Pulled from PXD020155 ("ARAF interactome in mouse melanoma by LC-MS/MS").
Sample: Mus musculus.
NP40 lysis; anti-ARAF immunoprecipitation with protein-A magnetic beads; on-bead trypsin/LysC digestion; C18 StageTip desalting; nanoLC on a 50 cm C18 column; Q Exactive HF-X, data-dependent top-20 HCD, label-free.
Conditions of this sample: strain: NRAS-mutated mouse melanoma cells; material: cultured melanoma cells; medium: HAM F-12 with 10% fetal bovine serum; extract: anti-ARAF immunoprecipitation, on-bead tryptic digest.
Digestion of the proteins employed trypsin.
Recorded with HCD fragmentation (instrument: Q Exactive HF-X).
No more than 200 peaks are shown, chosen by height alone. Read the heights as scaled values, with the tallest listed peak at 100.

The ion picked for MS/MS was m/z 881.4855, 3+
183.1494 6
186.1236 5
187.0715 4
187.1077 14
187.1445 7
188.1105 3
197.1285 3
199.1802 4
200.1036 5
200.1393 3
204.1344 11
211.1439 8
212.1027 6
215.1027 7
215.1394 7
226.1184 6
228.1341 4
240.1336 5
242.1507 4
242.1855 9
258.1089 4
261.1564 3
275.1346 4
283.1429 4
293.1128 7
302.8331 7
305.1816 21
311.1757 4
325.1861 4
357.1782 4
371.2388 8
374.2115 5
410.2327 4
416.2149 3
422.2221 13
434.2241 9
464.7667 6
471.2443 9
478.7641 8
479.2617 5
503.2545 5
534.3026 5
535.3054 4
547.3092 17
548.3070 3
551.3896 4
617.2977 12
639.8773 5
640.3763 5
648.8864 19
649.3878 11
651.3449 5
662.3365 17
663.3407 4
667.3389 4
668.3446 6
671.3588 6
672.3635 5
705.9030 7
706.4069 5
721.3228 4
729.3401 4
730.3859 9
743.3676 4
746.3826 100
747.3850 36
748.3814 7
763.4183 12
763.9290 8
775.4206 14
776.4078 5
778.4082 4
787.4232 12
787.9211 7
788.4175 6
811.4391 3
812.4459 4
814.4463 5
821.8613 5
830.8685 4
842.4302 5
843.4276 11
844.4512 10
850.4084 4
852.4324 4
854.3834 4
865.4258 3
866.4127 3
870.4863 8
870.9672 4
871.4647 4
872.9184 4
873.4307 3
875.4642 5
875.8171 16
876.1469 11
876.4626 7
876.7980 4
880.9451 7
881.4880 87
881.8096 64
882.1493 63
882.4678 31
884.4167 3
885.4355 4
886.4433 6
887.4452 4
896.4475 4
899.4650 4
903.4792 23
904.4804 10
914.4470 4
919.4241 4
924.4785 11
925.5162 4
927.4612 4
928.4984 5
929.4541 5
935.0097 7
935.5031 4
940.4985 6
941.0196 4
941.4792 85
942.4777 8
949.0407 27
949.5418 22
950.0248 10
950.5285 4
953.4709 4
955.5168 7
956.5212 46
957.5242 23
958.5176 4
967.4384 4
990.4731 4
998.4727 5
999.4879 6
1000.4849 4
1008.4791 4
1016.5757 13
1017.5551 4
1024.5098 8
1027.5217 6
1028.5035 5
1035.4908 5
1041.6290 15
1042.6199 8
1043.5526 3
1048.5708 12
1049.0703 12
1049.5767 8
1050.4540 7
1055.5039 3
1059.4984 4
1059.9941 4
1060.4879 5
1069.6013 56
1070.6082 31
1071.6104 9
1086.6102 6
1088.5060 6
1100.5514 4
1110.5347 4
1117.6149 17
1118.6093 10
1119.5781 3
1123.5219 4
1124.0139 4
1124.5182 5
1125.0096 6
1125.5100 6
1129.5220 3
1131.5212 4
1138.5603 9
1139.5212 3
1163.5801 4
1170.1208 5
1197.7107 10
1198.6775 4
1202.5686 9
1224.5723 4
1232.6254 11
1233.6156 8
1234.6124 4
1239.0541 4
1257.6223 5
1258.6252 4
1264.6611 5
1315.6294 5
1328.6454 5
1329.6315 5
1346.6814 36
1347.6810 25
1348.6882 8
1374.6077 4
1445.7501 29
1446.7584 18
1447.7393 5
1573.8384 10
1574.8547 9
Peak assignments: 204.1344 (y2 +GK), 305.1816 (y3 +T), 434.2241 (y4 +E), 547.3092 (y5 +L), 662.3365 (y6 +D), 775.4206 (y7 +I), 903.4792 (y8 +Q), 1117.6149 (y10 +TI), 1232.6254 (y11 +D), 1346.6814 (y12 +N), 1445.7501 (y13 +V), 1573.8384 (y14 +K), 787.4232 (y14(2+)), 949.0407 (y17(2+) +PLI), 215.1394 (b2 +TI), 371.2388 (b3 +R), 186.1236 (b3(2+)), 534.3026 (b4 +Y), 746.3826 (b6 +PD), 843.4276 (b7 +P), 422.2221 (b7(2+)), 956.5212 (b8 +L), 478.7641 (b8(2+)), 1069.6013 (b9 +I), 1197.7107 (b10 +K), 648.8864 (b11(2+) +V), 705.9030 (b12(2+) +N), 763.4183 (b13(2+) +D), 870.4863 (b15(2+) +TI), 1048.5708 (b18(2+) +QID), 187.1077 (y2-NH3), 416.2149 (y4-H2O), 886.4433 (y8-NH3), 197.1285 (b2-H2O), 639.8773 (b11-H2O(2+)), 925.5162 (b16-H2O(2+)), 187.1445 (a2), 875.8171 (p-NH3(3+)), 881.4880 (p(3+)), 183.1494 (int(PL-CO)), 211.1439 (int(PL)), 242.1507 (int(IQ)), 242.1855 (int(IK)), 357.1782 (int(QID)), 471.2443 (int(IDLE)), 551.3896 (int(PLIKV)), 188.1105 (y2-NH3 M+1), 479.2617 (b8(2+) M+1), 640.3763 (b11-H2O(2+) M+1), 649.3878 (b11(2+) M+1), 663.3407 (y6 M+1), 706.4069 (b12(2+) M+1), 747.3850 (b6 M+1), 748.3814 (b6 M+2), 787.9211 (y14(2+) M+1), 788.4175 (y14(2+) M+2), 876.1469 (p-NH3(3+) M+1), 887.4452 (y8-NH3 M+1), 904.4804 (y8 M+1), 949.5418 (y17(2+) M+1), 957.5242 (b8 M+1), 1049.0703 (b18(2+) M+1), 1049.5767 (b18(2+) M+2), 1070.6082 (b9 M+1), 1071.6104 (b9 M+2), 1118.6093 (y10 M+1), 1347.6810 (y12 M+1), 1348.6882 (y12 M+2), 1446.7584 (y13 M+1), 1574.8547 (y14 M+1)
Rank 1: TIRYPDPLIKVNDTIQIDLETGK - 99%
PTMs: none
Theoretical neutral mass: 2641.4327 Da
Mass error: +0.8 ppm
Cleavages seen: 18 of 22
Protein's organism: Mus musculus
Precursor neutral mass: 2641.435 Da